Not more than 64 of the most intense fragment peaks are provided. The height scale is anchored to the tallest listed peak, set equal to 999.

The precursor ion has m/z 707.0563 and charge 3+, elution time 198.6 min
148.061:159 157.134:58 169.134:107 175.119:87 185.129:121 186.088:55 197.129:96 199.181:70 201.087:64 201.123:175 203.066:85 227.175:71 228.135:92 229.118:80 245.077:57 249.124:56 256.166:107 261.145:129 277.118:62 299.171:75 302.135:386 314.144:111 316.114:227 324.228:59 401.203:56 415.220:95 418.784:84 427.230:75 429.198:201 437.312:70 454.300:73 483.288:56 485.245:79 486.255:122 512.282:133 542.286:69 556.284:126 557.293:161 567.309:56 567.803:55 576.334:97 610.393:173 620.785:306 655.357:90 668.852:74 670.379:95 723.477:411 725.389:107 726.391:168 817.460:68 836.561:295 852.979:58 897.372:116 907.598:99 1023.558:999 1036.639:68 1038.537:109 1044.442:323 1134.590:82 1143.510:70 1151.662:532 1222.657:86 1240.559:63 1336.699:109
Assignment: SDVLAALINAQPSIAVAGSHGK
How sure: 99%
Mods: none
Chemical formula: C92H155N27O30
Error: +1.8 ppm
Matched intensity: 42%
Cleavages seen: 13 of 21
Observed mass: 2118.147 Da
Peak identities: 203.066 b2; 228.135 int(VAG); 256.166 int(LAA); 299.171 int(INA); 302.135 b3; 314.144 int(NAQ); 415.220 b4; 427.230 int(INAQ); 485.245 y5; 486.255 b5; 512.282 y11(2+); 556.284 y6; 557.293 b6; 567.309 y12-H2O(2+); 567.803 y12-NH3(2+); 655.357 y7; 668.852 y14(2+); 670.379 b7; 725.389 y15(2+); 726.391 y8; 817.460 y17(2+); 852.979 y18(2+); 1023.558 y11; 1134.590 y12-NH3; 1222.657 y13; 1336.699 y14

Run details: Digestion of the proteins employed trypsin. Precursors were fragmented using HCD; instrument: Q Exactive.